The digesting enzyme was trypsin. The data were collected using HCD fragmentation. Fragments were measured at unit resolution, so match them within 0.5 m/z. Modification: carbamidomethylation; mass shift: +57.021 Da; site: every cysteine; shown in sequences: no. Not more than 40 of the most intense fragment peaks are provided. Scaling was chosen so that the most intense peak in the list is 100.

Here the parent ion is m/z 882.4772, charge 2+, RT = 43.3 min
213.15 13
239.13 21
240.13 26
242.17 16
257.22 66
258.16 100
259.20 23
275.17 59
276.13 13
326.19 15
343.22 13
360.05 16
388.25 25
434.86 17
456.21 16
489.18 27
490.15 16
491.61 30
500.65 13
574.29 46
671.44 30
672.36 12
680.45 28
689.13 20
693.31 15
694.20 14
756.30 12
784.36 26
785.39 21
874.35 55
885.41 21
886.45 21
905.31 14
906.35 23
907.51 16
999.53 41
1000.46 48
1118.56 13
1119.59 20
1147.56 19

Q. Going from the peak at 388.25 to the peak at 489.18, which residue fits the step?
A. gap=100.93; residue=threonine (T); residue mass=101.05

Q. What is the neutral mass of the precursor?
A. 1762.940 Da, from (m/z − 1.00728) × 2.

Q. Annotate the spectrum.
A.
y(2)-H2O 257.22
y(2)-NH3 258.16
y(2) 275.17
b(2)-NH3 326.19
b(2) 343.22
y(3) 388.25
b(3) 456.21
y(4) 489.18
b(10)(2+) 574.29
b(6) 671.44
b(6) isotope 672.36
b(12)(2+) 689.13
b(7) 784.36
precursor-NH3(2+) 874.35
b(8) 885.41
b(9) 999.53
a(10) 1118.56

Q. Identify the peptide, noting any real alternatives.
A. RWLGGTLTNFETIQK [confident, 99%]

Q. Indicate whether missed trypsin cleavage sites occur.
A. Yes, 1; the enzyme did not cut after R1.

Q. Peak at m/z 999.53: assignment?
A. The peak at m/z 999.53 comes from b(9), that is, the first 9 residues (RWLGGTLTN), charge 1+.